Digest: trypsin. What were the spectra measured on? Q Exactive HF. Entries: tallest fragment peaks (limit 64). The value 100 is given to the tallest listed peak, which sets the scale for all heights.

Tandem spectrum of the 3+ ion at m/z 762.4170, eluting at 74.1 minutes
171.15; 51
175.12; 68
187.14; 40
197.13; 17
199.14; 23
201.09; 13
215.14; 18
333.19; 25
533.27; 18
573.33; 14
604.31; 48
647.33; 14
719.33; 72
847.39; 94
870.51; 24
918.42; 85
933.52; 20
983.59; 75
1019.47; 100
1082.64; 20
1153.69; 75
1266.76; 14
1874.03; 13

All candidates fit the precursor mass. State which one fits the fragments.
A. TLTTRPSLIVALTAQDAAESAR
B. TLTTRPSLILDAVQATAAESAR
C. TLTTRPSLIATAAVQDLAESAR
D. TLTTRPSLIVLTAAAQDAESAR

Candidate A. Series b and y, matched ions: 15 for A, 8 for B, 7 for C and 10 for D.

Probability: 0.99
Identified fragments: 175.12: y1, 333.19: y3, 533.27: y5, 604.31: y6, 719.33: y7, 847.39: y8, 918.42: y9, 1019.47: y10, 215.14: b2, 573.33: b5, 870.51: b8, 983.59: b9, 1082.64: b10, 1153.69: b11, 1266.76: b12, 197.13: b2-H2O, 187.14: a2, 201.09: internal AE